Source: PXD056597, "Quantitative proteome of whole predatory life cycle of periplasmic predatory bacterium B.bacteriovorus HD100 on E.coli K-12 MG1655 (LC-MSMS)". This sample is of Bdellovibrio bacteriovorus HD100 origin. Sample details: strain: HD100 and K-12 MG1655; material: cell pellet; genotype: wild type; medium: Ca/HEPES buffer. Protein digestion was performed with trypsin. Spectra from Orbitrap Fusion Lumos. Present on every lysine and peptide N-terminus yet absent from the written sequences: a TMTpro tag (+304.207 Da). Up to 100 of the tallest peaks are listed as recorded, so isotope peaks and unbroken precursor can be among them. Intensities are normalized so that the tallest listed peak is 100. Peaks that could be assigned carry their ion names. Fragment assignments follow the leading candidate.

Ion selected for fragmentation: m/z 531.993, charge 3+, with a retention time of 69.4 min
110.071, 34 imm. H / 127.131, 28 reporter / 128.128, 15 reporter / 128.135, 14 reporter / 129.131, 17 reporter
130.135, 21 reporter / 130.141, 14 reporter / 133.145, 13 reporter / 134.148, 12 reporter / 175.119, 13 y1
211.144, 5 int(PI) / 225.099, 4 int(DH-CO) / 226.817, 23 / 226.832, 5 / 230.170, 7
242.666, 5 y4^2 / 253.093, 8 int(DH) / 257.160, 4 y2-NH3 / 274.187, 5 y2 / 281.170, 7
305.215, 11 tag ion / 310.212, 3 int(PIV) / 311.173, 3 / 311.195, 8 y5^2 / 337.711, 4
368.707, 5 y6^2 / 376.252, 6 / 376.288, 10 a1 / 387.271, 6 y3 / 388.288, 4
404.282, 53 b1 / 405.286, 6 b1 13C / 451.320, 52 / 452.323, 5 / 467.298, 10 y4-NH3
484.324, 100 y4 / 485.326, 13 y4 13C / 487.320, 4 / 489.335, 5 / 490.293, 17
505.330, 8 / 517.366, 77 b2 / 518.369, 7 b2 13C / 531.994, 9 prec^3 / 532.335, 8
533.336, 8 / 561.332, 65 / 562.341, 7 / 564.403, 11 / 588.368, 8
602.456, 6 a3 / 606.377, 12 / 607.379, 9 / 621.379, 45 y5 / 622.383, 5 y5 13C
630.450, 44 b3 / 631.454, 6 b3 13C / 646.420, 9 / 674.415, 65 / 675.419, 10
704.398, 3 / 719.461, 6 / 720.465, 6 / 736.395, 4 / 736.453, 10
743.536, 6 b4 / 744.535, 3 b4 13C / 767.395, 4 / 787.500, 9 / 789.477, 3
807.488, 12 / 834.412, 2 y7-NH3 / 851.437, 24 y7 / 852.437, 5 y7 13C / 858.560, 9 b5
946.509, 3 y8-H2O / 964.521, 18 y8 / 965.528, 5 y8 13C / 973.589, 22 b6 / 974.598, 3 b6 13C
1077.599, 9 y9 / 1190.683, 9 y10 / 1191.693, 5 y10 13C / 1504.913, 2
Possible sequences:
1. VLIIDDHPIVR, 0.99
Elemental formula: C67[13C]7H125N17[15N]2O19 | Share of listed intensity explained: 64% | Bond coverage: 10 of 10 | Species: Bdellovibrio bacteriovorus | Measured neutral mass: 1592.957 Da | Residues the ladder does not order: none